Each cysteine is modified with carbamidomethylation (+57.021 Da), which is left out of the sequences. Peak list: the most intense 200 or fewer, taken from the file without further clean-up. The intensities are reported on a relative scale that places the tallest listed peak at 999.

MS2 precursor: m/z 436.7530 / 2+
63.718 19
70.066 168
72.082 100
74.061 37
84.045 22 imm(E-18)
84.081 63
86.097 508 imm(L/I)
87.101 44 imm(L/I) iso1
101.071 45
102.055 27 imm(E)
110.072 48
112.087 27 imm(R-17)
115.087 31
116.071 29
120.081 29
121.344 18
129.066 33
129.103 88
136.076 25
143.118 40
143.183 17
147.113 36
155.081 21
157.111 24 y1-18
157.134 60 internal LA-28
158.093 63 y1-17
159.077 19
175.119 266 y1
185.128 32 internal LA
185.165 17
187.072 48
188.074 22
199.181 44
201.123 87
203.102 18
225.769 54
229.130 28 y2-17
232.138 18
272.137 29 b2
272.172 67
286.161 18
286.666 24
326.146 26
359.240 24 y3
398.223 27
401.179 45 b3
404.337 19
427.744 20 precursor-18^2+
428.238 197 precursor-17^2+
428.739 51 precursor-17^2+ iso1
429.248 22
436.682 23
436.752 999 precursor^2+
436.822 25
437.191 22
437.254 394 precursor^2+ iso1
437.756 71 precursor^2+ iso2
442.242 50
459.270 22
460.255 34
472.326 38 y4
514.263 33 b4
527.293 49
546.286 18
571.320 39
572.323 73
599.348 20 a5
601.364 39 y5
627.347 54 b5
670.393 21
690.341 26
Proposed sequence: RDELLAR (low, 50%); alternatively RDELIAR (low, 50%)
Mass alone cannot separate the I and L versions.

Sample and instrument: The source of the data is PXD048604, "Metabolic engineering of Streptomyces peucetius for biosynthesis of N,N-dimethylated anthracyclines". The sample comes from Streptomyces peucetius subsp. caesius. Protease: trypsin. Tandem mass spectra were obtained on Q Exactive HF by means of HCD fragmentation.